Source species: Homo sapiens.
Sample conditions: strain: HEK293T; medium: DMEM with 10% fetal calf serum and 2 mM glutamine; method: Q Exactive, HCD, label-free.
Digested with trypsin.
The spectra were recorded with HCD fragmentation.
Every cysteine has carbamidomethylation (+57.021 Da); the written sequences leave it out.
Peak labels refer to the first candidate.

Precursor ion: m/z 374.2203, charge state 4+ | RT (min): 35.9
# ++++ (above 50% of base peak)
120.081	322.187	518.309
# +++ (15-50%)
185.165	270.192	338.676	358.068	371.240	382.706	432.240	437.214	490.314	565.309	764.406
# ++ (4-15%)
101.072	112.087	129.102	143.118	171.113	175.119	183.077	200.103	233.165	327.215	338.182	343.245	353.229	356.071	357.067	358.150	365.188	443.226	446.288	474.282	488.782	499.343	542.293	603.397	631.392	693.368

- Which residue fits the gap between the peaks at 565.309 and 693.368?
  Delta = 128.059; match: glutamine (Q) (residue mass 128.059).

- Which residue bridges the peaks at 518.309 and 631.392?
  Observed difference: 113.083. Matching residue: leucine or isoleucine (L/I). Residue mass: 113.084.

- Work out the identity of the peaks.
  120.08	imm. F
322.19	y2
518.31	b4
371.24	b3
382.71	y6^2
432.24	y7^2
490.31	a4
565.31	y4
764.41	y6
338.68	y5-17^2
270.19	b2
437.21	y3
175.12	y1
631.39	b5
693.37	y5
353.23	b3-18
338.18	y5-18^2
143.12	int VA-28
200.10	int AQ
343.25	a3
603.40	a5
101.07	imm. Q
171.11	int VA
488.78	y8^2
443.23	int AQKD
112.09	imm. R-17

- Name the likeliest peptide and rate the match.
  {"RLTFLVAQKDFR": "firm"}

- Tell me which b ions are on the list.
  b2, b3, b4 and b5.

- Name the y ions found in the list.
  y1, y2, y3, y4, y5, y6, y7 and y8.